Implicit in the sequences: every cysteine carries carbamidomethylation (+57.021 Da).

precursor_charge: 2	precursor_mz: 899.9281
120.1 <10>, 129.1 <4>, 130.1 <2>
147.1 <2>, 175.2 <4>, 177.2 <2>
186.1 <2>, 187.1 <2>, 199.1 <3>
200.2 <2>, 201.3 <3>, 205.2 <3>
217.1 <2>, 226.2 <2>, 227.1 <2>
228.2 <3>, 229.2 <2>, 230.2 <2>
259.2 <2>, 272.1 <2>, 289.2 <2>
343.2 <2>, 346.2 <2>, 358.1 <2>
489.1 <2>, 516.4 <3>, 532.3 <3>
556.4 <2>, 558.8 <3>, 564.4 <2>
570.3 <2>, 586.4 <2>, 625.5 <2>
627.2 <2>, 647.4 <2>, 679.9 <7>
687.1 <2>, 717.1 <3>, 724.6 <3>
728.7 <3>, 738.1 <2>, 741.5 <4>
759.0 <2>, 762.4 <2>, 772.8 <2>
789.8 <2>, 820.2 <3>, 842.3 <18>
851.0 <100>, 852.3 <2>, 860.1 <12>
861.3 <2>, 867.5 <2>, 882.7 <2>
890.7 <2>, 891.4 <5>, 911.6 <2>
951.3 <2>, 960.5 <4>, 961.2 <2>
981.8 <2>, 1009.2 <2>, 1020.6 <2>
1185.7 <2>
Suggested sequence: NLDIERPTYT(+79.97)NLNR [80%] or NLDIERPT(+79.97)YTNLNR [20%]
Measured neutral mass: 1797.842 Da
What each peak is for the first candidate: [(175.2, "y1"), (228.2, "b2"), (272.1, "y2-NH3"), (289.2, "y2"), (516.4, "y4"), (679.9, "y11-H3PO4(2+)"), (741.5, "b6"), (762.4, "y6-H3PO4"), (842.3, "y6-H2O"), (851.0, "parent-H3PO4(2+)"), (911.6, "a8"), (960.5, "y8-H3PO4"), (1185.7, "b10-H3PO4")]

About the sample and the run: The material is from Homo sapiens. Conditions of this sample: material: formalin-fixed paraffin-embedded brain tissue; clinical group: glioblastoma multiforme. The measurements were made on Orbitrap Fusion Lumos. Expect fragment mass errors of up to 0.5 m/z.